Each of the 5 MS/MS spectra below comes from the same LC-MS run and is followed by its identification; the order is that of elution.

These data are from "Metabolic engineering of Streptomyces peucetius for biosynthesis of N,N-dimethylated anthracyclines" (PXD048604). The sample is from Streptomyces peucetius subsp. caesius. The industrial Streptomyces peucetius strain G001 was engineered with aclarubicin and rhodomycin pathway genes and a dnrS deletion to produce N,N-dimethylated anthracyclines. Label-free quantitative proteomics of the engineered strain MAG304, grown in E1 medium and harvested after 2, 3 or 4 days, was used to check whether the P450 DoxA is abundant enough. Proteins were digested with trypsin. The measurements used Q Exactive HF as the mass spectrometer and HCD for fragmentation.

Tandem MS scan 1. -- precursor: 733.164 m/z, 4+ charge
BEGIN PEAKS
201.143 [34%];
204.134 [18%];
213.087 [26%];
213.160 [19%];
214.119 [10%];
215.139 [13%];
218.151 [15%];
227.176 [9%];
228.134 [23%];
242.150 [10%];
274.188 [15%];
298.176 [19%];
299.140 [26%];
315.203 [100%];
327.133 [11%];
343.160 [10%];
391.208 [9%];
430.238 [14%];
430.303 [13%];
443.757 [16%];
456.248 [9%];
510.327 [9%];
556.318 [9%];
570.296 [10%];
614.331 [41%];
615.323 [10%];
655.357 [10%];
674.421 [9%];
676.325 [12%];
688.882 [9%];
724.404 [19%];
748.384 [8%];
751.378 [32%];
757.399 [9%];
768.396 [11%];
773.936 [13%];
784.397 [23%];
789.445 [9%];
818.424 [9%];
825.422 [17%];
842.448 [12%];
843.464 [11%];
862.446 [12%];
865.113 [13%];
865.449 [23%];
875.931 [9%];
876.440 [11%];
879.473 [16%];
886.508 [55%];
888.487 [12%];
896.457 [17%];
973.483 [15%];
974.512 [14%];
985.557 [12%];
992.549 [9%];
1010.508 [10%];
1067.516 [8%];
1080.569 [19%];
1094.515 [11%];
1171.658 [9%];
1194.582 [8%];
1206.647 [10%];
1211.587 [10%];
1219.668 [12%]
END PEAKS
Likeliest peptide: VLTTLLQPDSGSAVVAGIDVLKHPNEVR selected as M+1, fairly confident, 90%
PTMs: none | Intensity explained: 26% | Backbone bonds with an ion: 11 of 27 | Residues whose order the peaks leave open: V1-L2, T3-Q7, P8-V14, G17-I18, D19-V20, P24-E26, V27-R28
Peaks accounted for:
BEGIN PEAKS
201.143 [34%] [unknown];
204.134 [18%] [unknown];
213.087 [26%] [unknown];
213.160 [19%] [b2];
214.119 [10%] [unknown];
215.139 [13%] [unknown];
218.151 [15%] [unknown];
227.176 [9%] [unknown];
228.134 [23%] [internal-VAG];
242.150 [10%] [internal-AGI];
274.188 [15%] [y2];
298.176 [19%] [unknown];
299.140 [26%] [unknown];
315.203 [100%] [unknown];
327.133 [11%] [unknown];
343.160 [10%] [internal-NEV];
391.208 [9%] [unknown];
430.238 [14%] [unknown];
430.303 [13%] [unknown];
443.757 [16%] [unknown];
456.248 [9%] [unknown];
510.327 [9%] [b5-H2O];
556.318 [9%] [unknown];
570.296 [10%] [unknown];
614.331 [41%] [y5];
615.323 [10%] [unknown];
655.357 [10%] [unknown];
674.421 [9%] [unknown];
676.325 [12%] [unknown];
688.882 [9%] [y12++];
724.404 [19%] [y13++];
748.384 [8%] [unknown];
751.378 [32%] [y6];
757.399 [9%] [unknown];
768.396 [11%] [unknown];
773.936 [13%] [y14++];
784.397 [23%] [unknown];
789.445 [9%] [unknown];
818.424 [9%] [unknown];
825.422 [17%] [unknown];
842.448 [12%] [unknown];
843.464 [11%] [unknown];
862.446 [12%] [y7-NH3];
865.113 [13%] [unknown];
865.449 [23%] [unknown];
875.931 [9%] [unknown];
876.440 [11%] [unknown];
879.473 [16%] [y7];
886.508 [55%] [unknown];
888.487 [12%] [unknown];
896.457 [17%] [unknown];
973.483 [15%] [unknown];
974.512 [14%] [unknown];
985.557 [12%] [unknown];
992.549 [9%] [y8];
1010.508 [10%] [unknown];
1067.516 [8%] [unknown];
1080.569 [19%] [y21++];
1094.515 [11%] [unknown];
1171.658 [9%] [unknown];
1194.582 [8%] [unknown];
1206.647 [10%] [y10];
1211.587 [10%] [unknown];
1219.668 [12%] [unknown]
END PEAKS

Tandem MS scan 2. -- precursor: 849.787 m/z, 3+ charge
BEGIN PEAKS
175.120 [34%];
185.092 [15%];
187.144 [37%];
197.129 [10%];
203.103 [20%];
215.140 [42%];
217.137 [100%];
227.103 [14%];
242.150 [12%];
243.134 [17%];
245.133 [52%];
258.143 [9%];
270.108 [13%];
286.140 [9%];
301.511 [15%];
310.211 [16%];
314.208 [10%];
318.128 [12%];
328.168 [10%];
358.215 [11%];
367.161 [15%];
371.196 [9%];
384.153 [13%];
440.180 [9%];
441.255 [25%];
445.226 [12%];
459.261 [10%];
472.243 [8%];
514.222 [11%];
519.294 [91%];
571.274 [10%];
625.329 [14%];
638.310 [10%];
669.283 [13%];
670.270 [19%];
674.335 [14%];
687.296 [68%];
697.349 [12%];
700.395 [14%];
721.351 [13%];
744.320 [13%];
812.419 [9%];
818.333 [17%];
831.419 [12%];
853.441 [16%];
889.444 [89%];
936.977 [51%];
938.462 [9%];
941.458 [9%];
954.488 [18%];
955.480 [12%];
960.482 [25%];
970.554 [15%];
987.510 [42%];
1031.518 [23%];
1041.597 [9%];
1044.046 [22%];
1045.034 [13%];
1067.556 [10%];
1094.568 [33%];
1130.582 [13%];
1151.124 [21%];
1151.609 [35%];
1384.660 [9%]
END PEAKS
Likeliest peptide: MILTITPNPSLDRTYELPSLDR selected as M+2, fairly confident, 90%
PTMs: none | Intensity explained: 35% | Backbone bonds with an ion: 9 of 21 | Residues whose order the peaks leave open: M1-I2, P7-N8, P9-D12, R13-E16, L17-D21
Peaks accounted for:
BEGIN PEAKS
175.120 [34%] [y1];
185.092 [15%] [unknown];
187.144 [37%] [unknown];
197.129 [10%] [unknown];
203.103 [20%] [unknown];
215.140 [42%] [unknown];
217.137 [100%] [a2];
227.103 [14%] [unknown];
242.150 [12%] [unknown];
243.134 [17%] [unknown];
245.133 [52%] [b2];
258.143 [9%] [unknown];
270.108 [13%] [unknown];
286.140 [9%] [unknown];
301.511 [15%] [unknown];
310.211 [16%] [unknown];
314.208 [10%] [unknown];
318.128 [12%] [unknown];
328.168 [10%] [unknown];
358.215 [11%] [b3];
367.161 [15%] [unknown];
371.196 [9%] [unknown];
384.153 [13%] [unknown];
440.180 [9%] [unknown];
441.255 [25%] [b4-H2O];
445.226 [12%] [unknown];
459.261 [10%] [b4];
472.243 [8%] [y4-H2O];
514.222 [11%] [unknown];
519.294 [91%] [unknown];
571.274 [10%] [unknown];
625.329 [14%] [y10++];
638.310 [10%] [unknown];
669.283 [13%] [unknown];
670.270 [19%] [unknown];
674.335 [14%] [y11-NH3++];
687.296 [68%] [unknown];
697.349 [12%] [unknown];
700.395 [14%] [y6];
721.351 [13%] [unknown];
744.320 [13%] [unknown];
812.419 [9%] [y7-NH3];
818.333 [17%] [unknown];
831.419 [12%] [y14++];
853.441 [16%] [unknown];
889.444 [89%] [unknown];
936.977 [51%] [y16++];
938.462 [9%] [unknown];
941.458 [9%] [unknown];
954.488 [18%] [unknown];
955.480 [12%] [unknown];
960.482 [25%] [unknown];
970.554 [15%] [unknown];
987.510 [42%] [y17++];
1031.518 [23%] [unknown];
1041.597 [9%] [unknown];
1044.046 [22%] [y18++];
1045.034 [13%] [unknown];
1067.556 [10%] [unknown];
1094.568 [33%] [y19++];
1130.582 [13%] [unknown];
1151.124 [21%] [y20++];
1151.609 [35%] [unknown];
1384.660 [9%] [unknown]
END PEAKS

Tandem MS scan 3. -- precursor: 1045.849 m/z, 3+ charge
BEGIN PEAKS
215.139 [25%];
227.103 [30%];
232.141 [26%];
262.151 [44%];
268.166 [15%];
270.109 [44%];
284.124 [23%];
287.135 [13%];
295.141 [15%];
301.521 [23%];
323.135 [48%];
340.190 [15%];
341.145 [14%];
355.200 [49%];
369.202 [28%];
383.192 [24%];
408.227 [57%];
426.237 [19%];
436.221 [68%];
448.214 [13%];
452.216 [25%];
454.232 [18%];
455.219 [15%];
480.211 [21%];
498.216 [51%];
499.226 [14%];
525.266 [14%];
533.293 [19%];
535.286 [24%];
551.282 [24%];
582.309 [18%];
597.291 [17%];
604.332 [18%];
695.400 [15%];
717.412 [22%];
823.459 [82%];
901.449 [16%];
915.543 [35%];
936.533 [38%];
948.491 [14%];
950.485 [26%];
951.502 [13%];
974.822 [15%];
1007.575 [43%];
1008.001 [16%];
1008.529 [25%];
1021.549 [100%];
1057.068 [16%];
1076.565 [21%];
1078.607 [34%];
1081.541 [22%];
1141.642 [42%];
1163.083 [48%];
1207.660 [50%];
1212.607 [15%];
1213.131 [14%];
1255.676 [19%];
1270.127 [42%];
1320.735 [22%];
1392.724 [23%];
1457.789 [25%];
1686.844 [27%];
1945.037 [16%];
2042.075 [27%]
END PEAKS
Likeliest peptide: AAAPDGIDVYFDNVGGDHLEAAIGALNVHGR selected as M+1, confident, 99%
PTMs: none | Intensity explained: 43% | Backbone bonds with an ion: 18 of 30 | Residues whose order the peaks leave open: A1-I7, N13-V14, G15-D17, G24-A25, N27-V28, G30-R31
Peaks accounted for:
BEGIN PEAKS
215.139 [25%] [unknown];
227.103 [30%] [unknown];
232.141 [26%] [y2];
262.151 [44%] [unknown];
268.166 [15%] [unknown];
270.109 [44%] [internal-PDG];
284.124 [23%] [internal-APD];
287.135 [13%] [unknown];
295.141 [15%] [unknown];
301.521 [23%] [unknown];
323.135 [48%] [unknown];
340.190 [15%] [unknown];
341.145 [14%] [internal-APDG];
355.200 [49%] [unknown];
369.202 [28%] [y3];
383.192 [24%] [internal-PDGI];
408.227 [57%] [unknown];
426.237 [19%] [unknown];
436.221 [68%] [unknown];
448.214 [13%] [unknown];
452.216 [25%] [unknown];
454.232 [18%] [unknown];
455.219 [15%] [unknown];
480.211 [21%] [unknown];
498.216 [51%] [internal-PDGID];
499.226 [14%] [unknown];
525.266 [14%] [unknown];
533.293 [19%] [unknown];
535.286 [24%] [unknown];
551.282 [24%] [unknown];
582.309 [18%] [y5];
597.291 [17%] [internal-PDGIDV];
604.332 [18%] [y12++];
695.400 [15%] [y6];
717.412 [22%] [unknown];
823.459 [82%] [y8];
901.449 [16%] [unknown];
915.543 [35%] [unknown];
936.533 [38%] [y9];
948.491 [14%] [unknown];
950.485 [26%] [y19++];
951.502 [13%] [unknown];
974.822 [15%] [unknown];
1007.575 [43%] [y10];
1008.001 [16%] [y20++];
1008.529 [25%] [unknown];
1021.549 [100%] [unknown];
1057.068 [16%] [unknown];
1076.565 [21%] [unknown];
1078.607 [34%] [y11];
1081.541 [22%] [y21++];
1141.642 [42%] [unknown];
1163.083 [48%] [y22++];
1207.660 [50%] [y12];
1212.607 [15%] [y23++];
1213.131 [14%] [unknown];
1255.676 [19%] [unknown];
1270.127 [42%] [y24++];
1320.735 [22%] [y13];
1392.724 [23%] [unknown];
1457.789 [25%] [y14];
1686.844 [27%] [y17];
1945.037 [16%] [unknown];
2042.075 [27%] [unknown]
END PEAKS

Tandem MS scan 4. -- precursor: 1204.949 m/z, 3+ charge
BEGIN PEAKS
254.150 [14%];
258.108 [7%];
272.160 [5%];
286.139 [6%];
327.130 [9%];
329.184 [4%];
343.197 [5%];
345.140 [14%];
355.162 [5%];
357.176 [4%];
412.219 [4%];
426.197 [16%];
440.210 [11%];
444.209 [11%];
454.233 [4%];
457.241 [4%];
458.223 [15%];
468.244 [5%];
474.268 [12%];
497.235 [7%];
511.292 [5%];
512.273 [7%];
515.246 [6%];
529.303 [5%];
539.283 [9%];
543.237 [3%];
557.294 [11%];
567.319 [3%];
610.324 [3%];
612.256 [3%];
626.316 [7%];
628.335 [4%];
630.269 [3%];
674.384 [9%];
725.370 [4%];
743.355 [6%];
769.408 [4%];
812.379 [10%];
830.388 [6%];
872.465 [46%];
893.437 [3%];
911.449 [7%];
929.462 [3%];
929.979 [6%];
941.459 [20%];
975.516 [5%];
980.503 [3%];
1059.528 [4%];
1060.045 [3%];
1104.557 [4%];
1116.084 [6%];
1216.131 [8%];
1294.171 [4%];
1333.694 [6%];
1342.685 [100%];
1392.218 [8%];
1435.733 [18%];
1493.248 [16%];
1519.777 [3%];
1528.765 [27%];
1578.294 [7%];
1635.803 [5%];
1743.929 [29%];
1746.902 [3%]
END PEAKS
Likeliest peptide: LSAADVADSVPGVAELSATN(deam)GRLLAEEATESIPTTR, confident, 99%
PTMs: deamidation on N20 | Intensity explained: 78% | Backbone bonds with an ion: 19 of 35 | Residues whose order the peaks leave open: L1-A3, G12-V13, A14-E15, S17-A18, G21-E26, A28-E30, S31-I32, P33-R36
Peaks accounted for:
BEGIN PEAKS
254.150 [14%] [b3-H2O];
258.108 [7%] [internal-AAD];
272.160 [5%] [b3];
286.139 [6%] [internal-ADV];
327.130 [9%] [unknown];
329.184 [4%] [y6-NH3++];
343.197 [5%] [b4];
345.140 [14%] [internal-SAAD];
355.162 [5%] [unknown];
357.176 [4%] [internal-AADV];
412.219 [4%] [unknown];
426.197 [16%] [unknown];
440.210 [11%] [b5-H2O];
444.209 [11%] [unknown];
454.233 [4%] [internal-PGVAE];
457.241 [4%] [y4-NH3];
458.223 [15%] [b5];
468.244 [5%] [unknown];
474.268 [12%] [y4];
497.235 [7%] [unknown];
511.292 [5%] [unknown];
512.273 [7%] [unknown];
515.246 [6%] [unknown];
529.303 [5%] [unknown];
539.283 [9%] [b6-H2O];
543.237 [3%] [unknown];
557.294 [11%] [b6];
567.319 [3%] [unknown];
610.324 [3%] [b7-H2O];
612.256 [3%] [unknown];
626.316 [7%] [unknown];
628.335 [4%] [b7];
630.269 [3%] [unknown];
674.384 [9%] [y6];
725.370 [4%] [unknown];
743.355 [6%] [b8];
769.408 [4%] [unknown];
812.379 [10%] [b9-H2O];
830.388 [6%] [b9];
872.465 [46%] [y16++];
893.437 [3%] [unknown];
911.449 [7%] [b10-H2O];
929.462 [3%] [b10];
929.979 [6%] [y17++];
941.459 [20%] [unknown];
975.516 [5%] [y9];
980.503 [3%] [y18++];
1059.528 [4%] [y20++];
1060.045 [3%] [unknown];
1104.557 [4%] [y10];
1116.084 [6%] [y21++];
1216.131 [8%] [y23++];
1294.171 [4%] [y25++];
1333.694 [6%] [y26-H2O++];
1342.685 [100%] [y26++];
1392.218 [8%] [y27++];
1435.733 [18%] [y28++];
1493.248 [16%] [y29++];
1519.777 [3%] [y30-H2O++];
1528.765 [27%] [y30++];
1578.294 [7%] [y31++];
1635.803 [5%] [y32++];
1743.929 [29%] [y16];
1746.902 [3%] [unknown]
END PEAKS

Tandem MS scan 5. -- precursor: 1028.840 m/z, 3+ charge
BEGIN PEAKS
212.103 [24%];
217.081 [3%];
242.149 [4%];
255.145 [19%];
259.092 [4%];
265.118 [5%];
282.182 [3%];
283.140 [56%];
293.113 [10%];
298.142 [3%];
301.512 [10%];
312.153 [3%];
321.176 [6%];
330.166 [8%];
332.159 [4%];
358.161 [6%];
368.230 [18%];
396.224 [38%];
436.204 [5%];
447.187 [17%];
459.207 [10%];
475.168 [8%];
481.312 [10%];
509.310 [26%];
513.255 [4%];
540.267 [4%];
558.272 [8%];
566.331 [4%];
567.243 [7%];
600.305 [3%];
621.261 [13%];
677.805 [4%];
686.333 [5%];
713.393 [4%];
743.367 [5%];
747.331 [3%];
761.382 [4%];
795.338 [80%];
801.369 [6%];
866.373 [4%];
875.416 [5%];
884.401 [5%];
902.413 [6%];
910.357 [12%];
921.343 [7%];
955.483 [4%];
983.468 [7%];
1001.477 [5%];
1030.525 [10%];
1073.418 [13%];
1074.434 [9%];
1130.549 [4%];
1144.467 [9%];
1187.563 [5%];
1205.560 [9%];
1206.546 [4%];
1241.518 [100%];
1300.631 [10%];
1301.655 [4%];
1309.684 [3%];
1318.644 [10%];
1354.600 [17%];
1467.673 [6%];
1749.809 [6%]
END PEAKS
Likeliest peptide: SLEEVGADTVFGIP(ox)GGAILPAYDPMMDSSK selected as M+1, fairly confident, 90%
PTMs: oxidation on P14 | Intensity explained: 58% | Backbone bonds with an ion: 19 of 29 | Residues whose order the peaks leave open: S1-E3, G6-A7, F11-G12, P14-A17, P24-M25, S28-K30
Peaks accounted for:
BEGIN PEAKS
212.103 [24%] [unknown];
217.081 [3%] [internal-DT];
242.149 [4%] [internal-GAI];
255.145 [19%] [unknown];
259.092 [4%] [internal-EE];
265.118 [5%] [unknown];
282.182 [3%] [internal-LPA];
283.140 [56%] [unknown];
293.113 [10%] [unknown];
298.142 [3%] [unknown];
301.512 [10%] [unknown];
312.153 [3%] [b3-H2O];
321.176 [6%] [y3];
330.166 [8%] [b3];
332.159 [4%] [internal-PAY];
358.161 [6%] [internal-EEV];
368.230 [18%] [unknown];
396.224 [38%] [unknown];
436.204 [5%] [y4];
447.187 [17%] [internal-PAYD];
459.207 [10%] [b4];
475.168 [8%] [internal-DPMM];
481.312 [10%] [unknown];
509.310 [26%] [unknown];
513.255 [4%] [unknown];
540.267 [4%] [b5-H2O];
558.272 [8%] [b5];
566.331 [4%] [unknown];
567.243 [7%] [y5];
600.305 [3%] [unknown];
621.261 [13%] [y11++];
677.805 [4%] [y12++];
686.333 [5%] [b7];
713.393 [4%] [unknown];
743.367 [5%] [unknown];
747.331 [3%] [unknown];
761.382 [4%] [unknown];
795.338 [80%] [y7];
801.369 [6%] [b8];
866.373 [4%] [unknown];
875.416 [5%] [unknown];
884.401 [5%] [b9-H2O];
902.413 [6%] [b9];
910.357 [12%] [y8];
921.343 [7%] [unknown];
955.483 [4%] [unknown];
983.468 [7%] [b10-H2O];
1001.477 [5%] [b10];
1030.525 [10%] [unknown];
1073.418 [13%] [y9];
1074.434 [9%] [unknown];
1130.549 [4%] [b11-H2O];
1144.467 [9%] [y10];
1187.563 [5%] [b12-H2O];
1205.560 [9%] [b12];
1206.546 [4%] [unknown];
1241.518 [100%] [y11];
1300.631 [10%] [b13-H2O];
1301.655 [4%] [unknown];
1309.684 [3%] [unknown];
1318.644 [10%] [b13];
1354.600 [17%] [y12];
1467.673 [6%] [y13];
1749.809 [6%] [unknown]
END PEAKS